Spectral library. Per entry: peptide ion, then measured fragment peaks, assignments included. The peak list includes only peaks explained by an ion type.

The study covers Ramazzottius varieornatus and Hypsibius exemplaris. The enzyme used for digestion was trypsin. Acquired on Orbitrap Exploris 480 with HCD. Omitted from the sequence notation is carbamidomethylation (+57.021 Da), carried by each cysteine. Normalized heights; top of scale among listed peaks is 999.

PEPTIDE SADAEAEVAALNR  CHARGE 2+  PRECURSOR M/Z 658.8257
157.134 25 int AL-CO
159.076 356 b2
173.092 44 int AE-CO
175.119 116 y1
185.129 26 int AL
187.072 109 int AD
201.087 93 int AE
258.109 39 int ADA
274.103 524 b3
289.163 106 y2
316.114 109 int DAE
317.145 62 a4
327.130 50 b4-H2O
345.141 202 b4
387.152 69 int ADAE
402.245 139 y3
446.186 25 a5
456.175 124 b5-H2O
473.283 260 y4
474.183 111 b5
527.209 49 b6-H2O
527.299 25 y5-NH3
544.320 534 y5
545.220 80 b6
643.389 440 y6
656.256 38 b7-H2O
754.420 27 y7-H2O
772.431 569 y7
826.439 36 y8-NH3
843.469 999 y8
954.507 61 y9-H2O
972.511 561 y9
1043.546 218 y10
1140.567 23 y11-H2O
1158.579 206 y11
Probability: 99%

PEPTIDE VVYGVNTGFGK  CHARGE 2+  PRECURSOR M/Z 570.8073
129.102 41 y1-H2O
136.076 315 imm Y
171.149 953 a2
199.144 326 b2
204.135 85 y2
221.093 76 int YG
408.225 157 y4
471.740 110 y9^2+
509.274 102 y5
623.314 171 y6
722.378 88 y7
779.404 390 y8
924.460 50 y9-H2O
925.443 45 y9-NH3
942.470 999 y9
1041.538 92 y10
Probability: 99%

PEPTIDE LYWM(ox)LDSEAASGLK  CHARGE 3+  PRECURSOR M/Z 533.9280
159.092 537 imm W
249.160 535 a2
317.221 294 y3
334.123 174 int WM(ox)
404.249 614 y4
463.237 140 b3
475.287 699 y5
497.183 138 int YWM(ox)
546.323 999 y6
610.271 557 b4
675.375 191 y7
762.398 474 y8
859.414 159 y9-H2O
877.423 257 y9
Probability: 99%

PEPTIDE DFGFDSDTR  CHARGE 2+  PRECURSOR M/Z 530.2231
120.081 325 imm F
175.119 39 y1
177.102 84 int FG-CO
205.097 24 int FG
235.108 999 a2
245.093 18 b2-H2O
263.103 205 b2
276.167 412 y2
302.113 10 b3-H2O
320.124 144 b3
391.194 19 y3
478.227 131 y4
593.253 257 y5
740.321 146 y6
779.335 15 y7-H2O
797.343 731 y7
Probability: 99%

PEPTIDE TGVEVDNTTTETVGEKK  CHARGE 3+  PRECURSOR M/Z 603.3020
157.097 177 int GV
159.076 999 b2
187.071 273 int GE
201.124 477 int TV
211.107 130 int VE-H2O
229.118 328 int VE
258.145 427 b3
275.208 221 y2
286.139 174 int GVE
328.189 178 int VEV
387.189 194 b4
461.273 356 y4
560.342 182 y5
652.821 163 y12-H2O^2+
661.378 460 y6
661.828 338 y12^2+
711.363 474 y13^2+
766.875 195 y14-H2O^2+
767.373 202 y14-NH3^2+
775.877 259 y14^2+
790.416 288 y7
891.474 399 y8
992.525 511 y9
1093.571 294 y10
1207.622 205 y11
1305.622 163 y12-NH3
1322.641 301 y12
Probability: 99%

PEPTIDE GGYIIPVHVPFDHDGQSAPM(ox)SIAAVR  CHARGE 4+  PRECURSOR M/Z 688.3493
209.140 70 int VH-CO
237.135 112 int VH
245.097 176 int PM(ox)
249.160 91 int YI-CO
277.156 66 int YI
278.114 583 b3
314.118 65 int PM(ox)S-H2O
332.128 86 int PM(ox)S
334.186 122 int PVH
345.226 110 y3
363.204 280 a4
391.198 469 b4
398.738 133 y8-CH4SO^2+
416.262 643 y4
421.733 105 y8-H2O^2+
430.736 999 y8^2+
433.254 153 int PVHV
476.286 125 a5
504.281 110 b5
529.345 130 y5
616.378 664 y6
699.416 110 y7-CH4SO
763.413 198 y7
787.403 84 y22^3+
796.470 281 y8-CH4SO
860.468 340 y8
866.933 85 b16^2+
875.933 133 y17-CH4SO^2+
901.439 153 b17-H2O^2+
907.930 227 y17^2+
910.444 140 b17^2+
936.533 95 b9
936.961 193 b18-H2O^2+
945.967 210 b18^2+
957.458 88 y18^2+
1102.524 69 b21-H2O^2+
Probability: 99%